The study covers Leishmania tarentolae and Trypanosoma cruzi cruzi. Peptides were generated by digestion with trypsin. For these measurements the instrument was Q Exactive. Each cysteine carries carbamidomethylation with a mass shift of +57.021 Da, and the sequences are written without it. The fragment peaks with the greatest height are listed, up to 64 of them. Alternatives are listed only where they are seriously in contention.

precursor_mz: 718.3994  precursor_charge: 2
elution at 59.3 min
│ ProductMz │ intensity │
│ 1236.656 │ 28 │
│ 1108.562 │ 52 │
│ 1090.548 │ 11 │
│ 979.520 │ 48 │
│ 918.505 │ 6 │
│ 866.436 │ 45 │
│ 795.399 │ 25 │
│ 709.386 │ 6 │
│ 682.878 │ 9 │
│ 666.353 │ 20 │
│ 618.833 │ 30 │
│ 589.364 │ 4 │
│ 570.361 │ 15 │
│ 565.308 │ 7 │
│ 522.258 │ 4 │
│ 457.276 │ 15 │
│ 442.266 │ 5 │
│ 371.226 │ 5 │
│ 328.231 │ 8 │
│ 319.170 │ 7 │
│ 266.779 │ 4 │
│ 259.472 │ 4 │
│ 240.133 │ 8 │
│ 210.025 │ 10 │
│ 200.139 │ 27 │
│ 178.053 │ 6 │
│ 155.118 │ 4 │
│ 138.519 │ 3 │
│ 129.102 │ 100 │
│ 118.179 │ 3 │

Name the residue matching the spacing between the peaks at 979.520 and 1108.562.
The observed gap, 129.042, agrees with the residue mass of glutamate (E), 129.043.

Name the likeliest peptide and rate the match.
AKKELAETFVSGR - secure, 99%

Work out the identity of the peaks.
b2 = 200.139, y3 = 319.170, b3 = 328.231, int(KEL) = 371.226, int(KELA) = 442.266, b4 = 457.276, y5 = 565.308, b5 = 570.361, y11^2 = 618.833, y6 = 666.353, y12^2 = 682.878, parent-H2O^2 = 709.386, y7 = 795.399, y8 = 866.436, y9 = 979.520, y10-H2O = 1090.548, y10 = 1108.562, y11 = 1236.656

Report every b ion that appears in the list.
b2, b3, b4 and b5.

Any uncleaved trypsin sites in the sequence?
Missed after K2 and K3; count 2.

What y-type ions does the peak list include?
y3, y5, y6, y7, y8, y9, y10, y11 and y12.